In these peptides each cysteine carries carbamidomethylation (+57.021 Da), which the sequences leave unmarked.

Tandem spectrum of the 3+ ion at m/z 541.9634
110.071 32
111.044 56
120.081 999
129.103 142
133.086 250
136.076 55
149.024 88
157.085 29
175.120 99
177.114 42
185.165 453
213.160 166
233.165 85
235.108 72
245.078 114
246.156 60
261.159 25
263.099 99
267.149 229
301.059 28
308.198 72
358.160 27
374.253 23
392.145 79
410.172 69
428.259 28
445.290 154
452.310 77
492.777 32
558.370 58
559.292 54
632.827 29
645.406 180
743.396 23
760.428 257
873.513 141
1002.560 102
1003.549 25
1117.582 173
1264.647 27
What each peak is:
120.081 → imm. F
185.165 → a2
760.428 → y7
645.406 → y6
1117.582 → y10
213.160 → b2
445.290 → y4
873.513 → y8
245.078 → int. DE
1002.560 → y9
175.120 → y1
233.165 → int. LF-CO
392.145 → int. FDE
410.172 → int. FFD
246.156 → y2
558.370 → y5
559.292 → y10++
492.777 → y9-H2O++
632.827 → y11++
428.259 → y4-NH3
1264.647 → y11
358.160 → int. DEL
261.159 → int. LF
374.253 → y3
743.396 → y7-NH3
Sequences that fit:
1. VLFFDELDSIAKAR	0.99
Mods: none; Calculated mass: 1622.8668 Da; Precursor error: +1.0 ppm; Explained intensity: 73%; Bonds covered: 12 of 13; Taxon: Homo sapiens

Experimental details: The sample derives from Homo sapiens. Sample conditions: material: peripheral blood mononuclear cells; treatment: untreated control; extract: cytoplasmic proteins; method: LC-MS/MS, Q Exactive. The spectra were recorded with HCD fragmentation.